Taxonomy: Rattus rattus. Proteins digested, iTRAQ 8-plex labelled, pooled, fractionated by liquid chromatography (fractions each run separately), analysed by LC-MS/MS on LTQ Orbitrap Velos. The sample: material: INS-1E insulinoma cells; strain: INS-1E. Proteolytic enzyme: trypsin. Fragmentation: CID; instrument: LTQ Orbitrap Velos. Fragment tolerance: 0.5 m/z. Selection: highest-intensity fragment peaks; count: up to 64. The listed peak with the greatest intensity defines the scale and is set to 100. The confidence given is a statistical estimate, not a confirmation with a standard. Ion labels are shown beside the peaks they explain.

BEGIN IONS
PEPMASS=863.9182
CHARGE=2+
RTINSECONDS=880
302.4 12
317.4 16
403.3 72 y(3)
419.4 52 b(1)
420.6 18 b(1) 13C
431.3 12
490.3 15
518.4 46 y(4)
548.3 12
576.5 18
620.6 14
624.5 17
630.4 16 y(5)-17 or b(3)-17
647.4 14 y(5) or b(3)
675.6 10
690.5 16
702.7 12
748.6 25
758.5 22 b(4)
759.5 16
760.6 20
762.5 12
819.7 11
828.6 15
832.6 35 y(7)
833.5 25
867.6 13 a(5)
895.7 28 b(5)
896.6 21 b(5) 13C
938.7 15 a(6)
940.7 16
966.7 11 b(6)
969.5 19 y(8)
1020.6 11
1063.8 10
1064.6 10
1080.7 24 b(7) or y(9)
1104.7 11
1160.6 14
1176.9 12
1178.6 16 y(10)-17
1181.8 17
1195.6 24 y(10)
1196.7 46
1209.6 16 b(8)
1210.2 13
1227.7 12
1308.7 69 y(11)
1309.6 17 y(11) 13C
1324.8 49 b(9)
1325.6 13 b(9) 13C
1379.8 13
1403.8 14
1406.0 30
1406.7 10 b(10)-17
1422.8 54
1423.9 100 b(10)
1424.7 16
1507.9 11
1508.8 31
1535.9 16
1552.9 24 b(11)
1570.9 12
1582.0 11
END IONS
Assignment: [+304.2054]-NIDE[-18.0106]HANEDVER (confidence 0.65); else [+304.2054]-NID[-18.0106]EHANEDVER (confidence 0.20)
Too few site-determining ions to place the modification firmly.